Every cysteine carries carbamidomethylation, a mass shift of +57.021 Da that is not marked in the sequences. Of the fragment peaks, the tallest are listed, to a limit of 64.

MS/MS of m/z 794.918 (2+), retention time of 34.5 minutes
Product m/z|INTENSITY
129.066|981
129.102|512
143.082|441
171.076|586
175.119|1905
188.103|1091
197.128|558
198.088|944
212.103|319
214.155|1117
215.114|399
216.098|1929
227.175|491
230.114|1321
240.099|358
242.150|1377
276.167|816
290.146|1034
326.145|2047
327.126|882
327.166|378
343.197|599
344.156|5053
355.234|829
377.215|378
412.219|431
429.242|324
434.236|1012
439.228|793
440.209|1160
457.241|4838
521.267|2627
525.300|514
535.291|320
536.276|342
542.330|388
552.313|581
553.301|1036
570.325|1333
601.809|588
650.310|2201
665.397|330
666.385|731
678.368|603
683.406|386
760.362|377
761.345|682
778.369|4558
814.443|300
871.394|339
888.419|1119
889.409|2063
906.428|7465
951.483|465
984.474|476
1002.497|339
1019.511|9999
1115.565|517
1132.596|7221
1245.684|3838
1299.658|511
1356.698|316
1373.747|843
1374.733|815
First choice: NTQLLLQQESGTTR [confident]
Cleavages seen: 12 of 13; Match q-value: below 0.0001; Protein match: methylmalonyl-CoA mutase (mutB, Q0RFZ8); Location: 381-394; Taxon: Frankia alni; Neutral mass: 1587.821 Da; Order not shown by the fragments: N1-T2
Peak identities: y9 (1019.511), y8 (906.428), y10 (1132.596), b3 (344.156), b4 (457.241), y7 (778.369), y11 (1245.684), y5 (521.267), y6 (650.310), y8-NH3 (889.409), b3-H2O (326.145), b2 (216.098), y1 (175.119), internal QL (242.150), b5 (570.325), internal TQ (230.114), b4-NH3 (440.209), y8-H2O (888.419), internal QL-CO (214.155), a2 (188.103), b5-NH3 (553.301), y4 (434.236), b2-H2O (198.088), b3-NH3 (327.126), y12 (1373.747), internal QLL (355.234), y2 (276.167), b4-H2O (439.228), b6-NH3 (666.385), y7-NH3 (761.345), y12-H2O^2 (678.368), internal TQL (343.197), b5-H2O (552.313), y10-NH3 (1115.565), internal LL (227.175), a5 (542.330), b6 (683.406), y3 (377.215), y7-H2O (760.362), b6-H2O (665.397), a4 (429.242), internal TQ-H2O (212.103)

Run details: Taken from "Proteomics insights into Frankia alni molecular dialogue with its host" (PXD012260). The biological material was derived from Frankia alni ACN14a. Sample details: strain: ACN14a. The sample was digested using trypsin. Spectra from Q Exactive.